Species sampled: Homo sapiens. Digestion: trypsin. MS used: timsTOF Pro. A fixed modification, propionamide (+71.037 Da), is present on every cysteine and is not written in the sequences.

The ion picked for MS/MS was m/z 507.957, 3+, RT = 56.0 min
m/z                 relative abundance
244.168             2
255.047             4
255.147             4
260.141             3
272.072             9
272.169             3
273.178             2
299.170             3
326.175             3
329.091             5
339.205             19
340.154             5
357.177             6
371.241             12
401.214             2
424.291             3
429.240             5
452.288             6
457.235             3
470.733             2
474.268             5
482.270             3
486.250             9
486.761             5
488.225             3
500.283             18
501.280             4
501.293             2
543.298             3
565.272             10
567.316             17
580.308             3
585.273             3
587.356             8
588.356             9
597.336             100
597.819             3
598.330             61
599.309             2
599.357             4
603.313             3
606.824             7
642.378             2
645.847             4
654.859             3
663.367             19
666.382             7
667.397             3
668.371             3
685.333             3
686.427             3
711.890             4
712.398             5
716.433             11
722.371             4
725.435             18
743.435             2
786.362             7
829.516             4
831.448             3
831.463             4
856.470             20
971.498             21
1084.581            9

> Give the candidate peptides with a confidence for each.
- VPLQIDMKPEVPR (99%)

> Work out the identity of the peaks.
272.169 is y2, 371.241 is y3, 500.283 is y4, 597.336 is y5, 299.170 is y5++, 725.435 is y6, 856.470 is y7, 971.498 is y8, 486.250 is y8++, 1084.581 is y9, 606.824 is y10++, 663.367 is y11++, 711.890 is y12++, 666.382 is b6, 255.147 is y2-NH3, 482.270 is y4-H2O, 580.308 is y5-NH3, 597.819 is y10-H2O++, 654.859 is y11-NH3++, 260.141 is int(MK), 339.205 is int(PLQ), 357.177 is int(QID), 452.288 is int(PLQI), 567.316 is int(PLQID), 712.398 is y12++ 13C

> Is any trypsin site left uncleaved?
No site was missed.

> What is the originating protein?
La-related protein 1 (LARP1, Q6PKG0), residues 253 to 265.

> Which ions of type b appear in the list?
b6.

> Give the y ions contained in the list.
y2, y3, y4, y5, y6, y7, y8, y9, y10, y11 and y12.